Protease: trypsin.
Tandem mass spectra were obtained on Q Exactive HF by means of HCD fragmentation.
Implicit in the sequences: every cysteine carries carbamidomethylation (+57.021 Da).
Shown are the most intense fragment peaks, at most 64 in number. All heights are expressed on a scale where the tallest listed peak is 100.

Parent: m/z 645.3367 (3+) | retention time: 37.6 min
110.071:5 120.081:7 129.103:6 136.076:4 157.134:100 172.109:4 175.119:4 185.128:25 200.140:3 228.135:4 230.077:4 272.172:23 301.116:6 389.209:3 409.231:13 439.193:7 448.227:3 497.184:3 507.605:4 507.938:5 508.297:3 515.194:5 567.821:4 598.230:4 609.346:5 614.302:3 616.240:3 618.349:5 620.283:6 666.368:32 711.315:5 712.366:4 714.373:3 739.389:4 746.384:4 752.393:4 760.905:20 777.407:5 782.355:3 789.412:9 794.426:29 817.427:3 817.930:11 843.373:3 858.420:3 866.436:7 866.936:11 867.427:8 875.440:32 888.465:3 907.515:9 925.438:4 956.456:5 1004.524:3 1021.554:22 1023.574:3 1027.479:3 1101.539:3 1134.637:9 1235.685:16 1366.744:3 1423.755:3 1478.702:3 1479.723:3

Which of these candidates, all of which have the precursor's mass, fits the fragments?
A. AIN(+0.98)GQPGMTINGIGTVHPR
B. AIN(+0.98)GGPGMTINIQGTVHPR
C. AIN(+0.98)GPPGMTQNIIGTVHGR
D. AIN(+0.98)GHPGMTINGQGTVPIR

Option B, AIN(+0.98)GGPGMTINIQGTVHPR.

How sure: very strong
Fragment assignments:
175.119,y1
272.172,y2
409.231,y3
508.297,y4
609.346,y5
666.368,y6
794.426,y7
907.515,y8
1021.554,y9
1134.637,y10
567.821,y10^2
1235.685,y11
618.349,y11^2
1366.744,y12
1423.755,y13
760.905,y14^2
789.412,y15^2
817.930,y16^2
875.440,y17^2
185.128,b2
1027.479,b11
777.407,y7-NH3
389.209,y7-NH3^2
1004.524,y9-NH3
752.393,y14-NH3^2
866.436,y17-H2O^2
866.936,y17-NH3^2
782.355,b9-H2O
157.134,a2
200.140,internal IN-CO
228.135,internal IN
230.077,internal N(+0.98)GG
110.071,imm H